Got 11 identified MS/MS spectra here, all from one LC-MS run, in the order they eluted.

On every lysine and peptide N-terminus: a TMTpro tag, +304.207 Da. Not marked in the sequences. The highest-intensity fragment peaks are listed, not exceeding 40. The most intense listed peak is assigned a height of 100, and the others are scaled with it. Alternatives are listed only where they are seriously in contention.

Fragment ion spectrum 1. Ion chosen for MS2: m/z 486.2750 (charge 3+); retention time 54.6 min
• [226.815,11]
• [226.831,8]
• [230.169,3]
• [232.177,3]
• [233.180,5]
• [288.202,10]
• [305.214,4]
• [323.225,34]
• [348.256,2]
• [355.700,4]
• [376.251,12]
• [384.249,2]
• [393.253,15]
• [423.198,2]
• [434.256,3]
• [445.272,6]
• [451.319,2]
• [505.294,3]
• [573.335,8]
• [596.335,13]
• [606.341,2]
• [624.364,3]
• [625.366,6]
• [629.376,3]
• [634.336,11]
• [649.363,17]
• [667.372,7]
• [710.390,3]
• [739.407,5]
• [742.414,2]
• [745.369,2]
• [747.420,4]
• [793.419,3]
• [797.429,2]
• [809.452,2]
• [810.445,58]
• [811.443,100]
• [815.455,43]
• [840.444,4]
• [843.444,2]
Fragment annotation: 288.20: y2; 573.34: y5; 710.39: y6; 355.70: y6^2; 434.26: b1; 505.29: b2; 634.34: b3; 747.42: b4; 606.34: a3; 305.21: cleaved tag
Leading candidate: EAEIHGIDLR (high, 90%)

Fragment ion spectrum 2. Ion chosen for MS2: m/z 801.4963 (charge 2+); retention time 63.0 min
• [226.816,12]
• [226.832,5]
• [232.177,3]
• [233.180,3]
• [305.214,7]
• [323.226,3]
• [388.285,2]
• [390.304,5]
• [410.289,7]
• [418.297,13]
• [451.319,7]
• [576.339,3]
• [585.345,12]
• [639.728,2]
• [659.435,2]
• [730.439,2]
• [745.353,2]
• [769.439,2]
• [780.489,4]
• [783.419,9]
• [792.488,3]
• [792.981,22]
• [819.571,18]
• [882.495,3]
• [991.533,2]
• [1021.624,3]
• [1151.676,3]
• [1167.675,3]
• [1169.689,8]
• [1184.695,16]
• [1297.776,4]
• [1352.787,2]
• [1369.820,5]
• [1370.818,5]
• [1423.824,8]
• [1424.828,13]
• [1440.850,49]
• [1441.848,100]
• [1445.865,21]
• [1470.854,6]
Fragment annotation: 451.32: y1; 819.57: y4; 410.29: y4^2; 1021.62: y6; 1184.70: y7; 418.30: b1; 783.42: b4; 882.50: b5; 1151.68: b7; 576.34: b7^2; 1167.68: y7-17; 390.30: a1; 792.49: parent-18^2; 792.98: parent-17^2; 305.21: cleaved tag
Leading candidate: IYSDVLRK (high, 95%)

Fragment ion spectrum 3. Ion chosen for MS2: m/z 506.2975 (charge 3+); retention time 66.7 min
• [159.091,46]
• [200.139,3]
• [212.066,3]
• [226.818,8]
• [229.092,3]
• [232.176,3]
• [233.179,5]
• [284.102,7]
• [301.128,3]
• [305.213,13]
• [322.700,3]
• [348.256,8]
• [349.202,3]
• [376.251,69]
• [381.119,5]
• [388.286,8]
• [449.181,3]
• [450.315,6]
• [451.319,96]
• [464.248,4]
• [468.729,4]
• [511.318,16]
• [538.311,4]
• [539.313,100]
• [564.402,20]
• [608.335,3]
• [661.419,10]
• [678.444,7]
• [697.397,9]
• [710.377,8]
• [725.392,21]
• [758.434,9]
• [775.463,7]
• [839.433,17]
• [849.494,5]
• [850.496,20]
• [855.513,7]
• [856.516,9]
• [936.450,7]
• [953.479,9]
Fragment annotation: 451.32: y1; 564.40: y2; 678.44: y3; 376.25: b1; 539.31: b2; 725.39: b3; 839.43: b4; 953.48: b5; 661.42: y3-17; 775.46: y4-17; 936.45: b5-17; 348.26: a1; 511.32: a2; 697.40: a3; 229.09: internal NN; 301.13: internal WN; 159.09: immonium W; 305.21: cleaved tag
Leading candidate: AYWNNLK (very high, 99%)

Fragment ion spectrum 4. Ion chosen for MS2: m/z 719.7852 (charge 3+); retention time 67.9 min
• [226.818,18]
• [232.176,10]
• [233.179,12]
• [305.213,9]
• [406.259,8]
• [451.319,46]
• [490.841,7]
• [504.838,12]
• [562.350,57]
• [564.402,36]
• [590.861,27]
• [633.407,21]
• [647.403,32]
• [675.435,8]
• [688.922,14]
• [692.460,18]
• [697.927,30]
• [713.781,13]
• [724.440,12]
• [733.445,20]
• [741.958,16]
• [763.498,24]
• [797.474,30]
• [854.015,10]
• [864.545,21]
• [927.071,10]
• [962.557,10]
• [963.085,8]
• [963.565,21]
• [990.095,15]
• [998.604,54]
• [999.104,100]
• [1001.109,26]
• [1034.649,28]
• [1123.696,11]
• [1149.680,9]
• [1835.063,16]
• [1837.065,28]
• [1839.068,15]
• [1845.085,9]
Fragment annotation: 451.32: y1; 564.40: y2; 692.46: y3; 763.50: y4; 864.55: y5; 1034.65: y7; 1149.68: y8; 406.26: b1; 504.84: b4^2; 1123.70: b5; 562.35: b5^2; 590.86: b6^2; 647.40: b7^2; 697.93: b8^2; 733.45: b9^2; 797.47: b10^2; 854.02: b11^2; 675.44: y3-17; 688.92: b8-18^2; 724.44: b9-18^2; 713.78: parent-18^3; 305.21: cleaved tag
Leading candidate: TKGIDGLTAQLK (very high, 99%)

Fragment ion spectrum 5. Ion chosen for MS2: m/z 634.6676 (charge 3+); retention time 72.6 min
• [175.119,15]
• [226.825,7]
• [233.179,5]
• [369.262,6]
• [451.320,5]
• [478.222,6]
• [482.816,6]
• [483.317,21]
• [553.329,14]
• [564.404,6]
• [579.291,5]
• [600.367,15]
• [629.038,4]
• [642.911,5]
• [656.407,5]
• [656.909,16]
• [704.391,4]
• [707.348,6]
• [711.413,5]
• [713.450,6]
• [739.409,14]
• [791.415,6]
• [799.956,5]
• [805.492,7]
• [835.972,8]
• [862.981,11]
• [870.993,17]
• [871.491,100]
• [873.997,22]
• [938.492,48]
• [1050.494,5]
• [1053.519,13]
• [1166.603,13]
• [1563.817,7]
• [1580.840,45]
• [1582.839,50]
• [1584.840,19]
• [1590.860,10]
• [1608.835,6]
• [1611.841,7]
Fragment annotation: 175.12: y1; 579.29: y5; 707.35: y6; 1050.49: y9; 553.33: b2; 739.41: b3; 711.41: a3
Leading candidate: TFWITNQQTMTAR (high, 90%)
Apparently also in the isolation window: KIDFSLISSER [z=3] - 478.22: y4; 704.39: y6; 938.49: y8; 1053.52: y9; 1166.60: y10

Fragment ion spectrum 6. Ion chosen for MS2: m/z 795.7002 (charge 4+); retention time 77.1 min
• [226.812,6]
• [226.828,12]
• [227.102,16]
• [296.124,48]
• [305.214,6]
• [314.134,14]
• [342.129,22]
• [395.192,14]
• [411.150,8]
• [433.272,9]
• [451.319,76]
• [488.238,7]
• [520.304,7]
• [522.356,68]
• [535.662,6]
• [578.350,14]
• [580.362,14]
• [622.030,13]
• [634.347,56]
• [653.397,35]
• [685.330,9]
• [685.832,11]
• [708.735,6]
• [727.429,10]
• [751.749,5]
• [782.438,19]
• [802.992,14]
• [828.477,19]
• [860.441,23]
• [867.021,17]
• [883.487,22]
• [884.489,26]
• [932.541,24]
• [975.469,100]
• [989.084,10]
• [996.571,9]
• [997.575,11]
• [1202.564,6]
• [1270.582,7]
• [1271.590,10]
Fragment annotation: 451.32: y1; 580.36: y2; 727.43: y3; 828.48: y4; 802.99: b9^2; 535.66: b9^3; 867.02: b10^2; 578.35: b10^3; 932.54: b11^2; 622.03: b11^3; 989.08: b12^2; 708.74: b13^3; 751.75: b14^3; 305.21: cleaved tag
Leading candidate: FKRPVVPGDQMIM(ox)EVTFEK (very high, 99%)
Apparently also in the isolation window: QSNPEDPESVLTEMAK [z=3] - 520.30: b2; 522.36: y2; 634.35: b3; 653.40: y3; 782.44: y4; 860.44: b5; 883.49: y5; 975.47: b6; 996.57: y6

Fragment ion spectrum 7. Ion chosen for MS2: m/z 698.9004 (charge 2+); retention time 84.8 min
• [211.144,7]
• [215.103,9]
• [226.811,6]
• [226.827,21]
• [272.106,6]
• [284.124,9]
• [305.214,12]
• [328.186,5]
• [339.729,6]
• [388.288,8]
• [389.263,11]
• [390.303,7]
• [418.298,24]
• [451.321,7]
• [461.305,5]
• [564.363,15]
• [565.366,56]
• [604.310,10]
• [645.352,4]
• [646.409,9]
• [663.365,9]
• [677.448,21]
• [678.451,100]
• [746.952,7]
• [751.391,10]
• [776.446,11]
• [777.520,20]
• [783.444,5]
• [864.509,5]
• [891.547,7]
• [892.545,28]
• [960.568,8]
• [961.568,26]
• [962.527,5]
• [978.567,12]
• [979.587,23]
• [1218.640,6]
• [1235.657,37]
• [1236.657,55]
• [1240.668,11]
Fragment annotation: 751.39: y6; 418.30: b1; 646.41: b3; 864.51: b5; 390.30: a1; 305.21: cleaved tag
Leading candidate: IVEFANMIR (high, 90%)

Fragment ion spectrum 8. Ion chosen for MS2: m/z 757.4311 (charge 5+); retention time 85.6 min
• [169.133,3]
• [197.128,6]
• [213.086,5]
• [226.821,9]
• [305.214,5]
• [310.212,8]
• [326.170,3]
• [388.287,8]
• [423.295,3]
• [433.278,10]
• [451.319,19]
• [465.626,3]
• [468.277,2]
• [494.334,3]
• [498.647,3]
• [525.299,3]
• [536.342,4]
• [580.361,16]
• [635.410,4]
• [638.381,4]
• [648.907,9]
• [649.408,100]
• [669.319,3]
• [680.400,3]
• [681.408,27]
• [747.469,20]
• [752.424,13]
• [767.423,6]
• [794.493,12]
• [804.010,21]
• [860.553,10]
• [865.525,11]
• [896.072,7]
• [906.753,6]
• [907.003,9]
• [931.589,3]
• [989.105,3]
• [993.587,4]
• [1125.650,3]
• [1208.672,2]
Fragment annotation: 451.32: y1; 580.36: y2; 681.41: y3; 794.49: y4; 993.59: y6; 1208.67: y8; 767.42: y11^2; 468.28: b1; 525.30: b2; 638.38: b3; 752.42: b4; 649.41: b6^2; 747.47: b8^2; 804.01: b9^2; 860.55: b10^2; 896.07: b11^2; 931.59: b12^2; 989.11: b13^2; 1125.65: b16^2; 169.13: internal PV-28; 197.13: internal PV; 213.09: internal PD; 310.21: internal PVI; 326.17: internal PDL; 423.30: internal PVIL; 494.33: internal PVILA; 669.32: internal PDLSQQ; 305.21: cleaved tag
Leading candidate: YGLNIKPVILAADGSEPDLSQQALTEK (very high, 99%)

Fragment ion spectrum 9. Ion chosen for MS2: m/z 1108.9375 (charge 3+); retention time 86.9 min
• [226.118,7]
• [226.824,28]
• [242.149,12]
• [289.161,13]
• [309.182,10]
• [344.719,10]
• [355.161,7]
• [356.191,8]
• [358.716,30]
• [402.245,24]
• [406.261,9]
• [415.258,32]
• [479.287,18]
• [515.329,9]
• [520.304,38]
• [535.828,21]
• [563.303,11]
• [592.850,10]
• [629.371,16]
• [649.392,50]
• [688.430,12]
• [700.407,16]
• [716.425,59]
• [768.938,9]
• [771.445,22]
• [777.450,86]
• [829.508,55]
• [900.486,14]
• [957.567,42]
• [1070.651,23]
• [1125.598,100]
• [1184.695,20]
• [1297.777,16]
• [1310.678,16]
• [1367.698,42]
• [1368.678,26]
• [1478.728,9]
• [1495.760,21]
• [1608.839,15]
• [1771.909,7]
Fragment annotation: 289.16: y2; 402.25: y3; 515.33: y4; 629.37: y5; 700.41: y6; 771.45: y7; 900.49: y8; 1125.60: y10; 563.30: y10^2; 1310.68: y12; 1367.70: y13; 1495.76: y14; 1608.84: y15; 1771.91: y16; 406.26: b1; 520.30: b2; 716.43: b4; 829.51: b5; 957.57: b6; 1070.65: b7; 1184.70: b8; 1297.78: b9; 1478.73: y14-17; 688.43: a4; 226.12: internal QP; 242.15: internal LQ; 355.16: internal PQE; 356.19: internal QLN
Leading candidate: TNPVLQLNLANAYLQGGQPQEAANILNR (very high, 99%)

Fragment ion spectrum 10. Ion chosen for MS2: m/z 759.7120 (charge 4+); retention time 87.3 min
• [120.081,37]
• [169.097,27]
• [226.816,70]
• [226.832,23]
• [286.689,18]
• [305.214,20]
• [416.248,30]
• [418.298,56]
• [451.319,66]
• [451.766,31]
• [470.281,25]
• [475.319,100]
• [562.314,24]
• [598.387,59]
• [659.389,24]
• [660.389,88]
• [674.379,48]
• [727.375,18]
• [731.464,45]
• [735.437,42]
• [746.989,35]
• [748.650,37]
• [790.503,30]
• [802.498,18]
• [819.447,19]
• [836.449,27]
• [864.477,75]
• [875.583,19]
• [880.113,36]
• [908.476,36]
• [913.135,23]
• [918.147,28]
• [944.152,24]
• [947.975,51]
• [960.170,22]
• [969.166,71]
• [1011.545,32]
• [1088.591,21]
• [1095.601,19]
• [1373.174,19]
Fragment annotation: 451.32: y1; 875.58: y5; 746.99: y8^2; 790.50: y9^2; 418.30: b1; 1088.59: b8; 305.21: cleaved tag
Leading candidate: LLDNAAADLAAISGQKPLITK (high, 90%)

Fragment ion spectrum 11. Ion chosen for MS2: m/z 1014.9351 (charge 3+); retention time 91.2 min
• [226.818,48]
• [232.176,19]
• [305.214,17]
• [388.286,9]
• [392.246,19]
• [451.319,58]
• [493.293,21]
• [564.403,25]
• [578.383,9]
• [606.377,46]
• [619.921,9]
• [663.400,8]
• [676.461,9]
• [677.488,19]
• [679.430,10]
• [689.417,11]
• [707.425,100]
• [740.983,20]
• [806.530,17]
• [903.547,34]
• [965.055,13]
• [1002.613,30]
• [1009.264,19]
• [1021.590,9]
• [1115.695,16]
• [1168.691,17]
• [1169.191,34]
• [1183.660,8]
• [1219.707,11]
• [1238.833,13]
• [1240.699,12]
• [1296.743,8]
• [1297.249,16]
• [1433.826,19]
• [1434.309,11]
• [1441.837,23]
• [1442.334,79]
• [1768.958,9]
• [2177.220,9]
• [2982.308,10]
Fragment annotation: 451.32: y1; 564.40: y2; 677.49: y3; 806.53: y4; 1238.83: y5; 619.92: y5^2; 676.46: y6^2; 740.98: y7^2; 1168.69: y15^2; 392.25: b1; 493.29: b2; 606.38: b3; 707.43: b4; 903.55: b6; 1002.61: b7; 1115.70: b8; 1183.66: b16^2; 1296.74: b18^2; 689.42: b4-18; 578.38: a3; 679.43: a4; 1009.26: parent-17^3; 305.21: cleaved tag; 1169.19: y15^2 M+1; 1297.25: b18^2 M+1
Leading candidate: STLTPVVISNMDEIKELIK (very high, 99%)

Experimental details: Proteolysis was carried out with trypsin. The spectra were recorded on Orbitrap Fusion Lumos.